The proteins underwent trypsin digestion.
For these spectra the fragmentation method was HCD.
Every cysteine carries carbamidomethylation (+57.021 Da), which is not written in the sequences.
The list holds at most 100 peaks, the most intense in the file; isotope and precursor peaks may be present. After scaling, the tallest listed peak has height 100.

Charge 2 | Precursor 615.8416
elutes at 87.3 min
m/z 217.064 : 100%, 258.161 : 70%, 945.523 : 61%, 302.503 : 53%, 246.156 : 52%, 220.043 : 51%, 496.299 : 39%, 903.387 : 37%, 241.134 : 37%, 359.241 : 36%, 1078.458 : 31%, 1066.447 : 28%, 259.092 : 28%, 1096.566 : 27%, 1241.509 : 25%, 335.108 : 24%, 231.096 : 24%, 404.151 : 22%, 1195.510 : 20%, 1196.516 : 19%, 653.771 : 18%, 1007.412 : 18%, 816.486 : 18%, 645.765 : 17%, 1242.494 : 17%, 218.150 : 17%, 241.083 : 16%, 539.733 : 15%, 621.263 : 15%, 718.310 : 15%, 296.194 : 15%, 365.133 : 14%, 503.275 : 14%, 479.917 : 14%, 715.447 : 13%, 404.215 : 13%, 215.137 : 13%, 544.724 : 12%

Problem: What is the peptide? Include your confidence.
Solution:
1) WVETLVVADAK [99%]

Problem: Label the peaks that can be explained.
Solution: 218.150 -> y2; 258.161 -> a2; 404.215 -> y4; 503.275 -> y5; 715.447 -> y7; 816.486 -> y8; 945.523 -> y9

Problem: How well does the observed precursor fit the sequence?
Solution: Referenced to the computed m/z of 615.8401, the error is +2.5 ppm.

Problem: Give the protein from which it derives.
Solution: A disintegrin and metalloproteinase with thrombospondin motifs 7 (ADAMTS7, Q9UKP4), residues 243 to 253.

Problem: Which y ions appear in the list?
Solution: y2, y4, y5, y7, y8 and y9.

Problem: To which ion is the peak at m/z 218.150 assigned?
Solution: Identity of m/z 218.150: y2 - the last 2 residues (AK), charge 1+.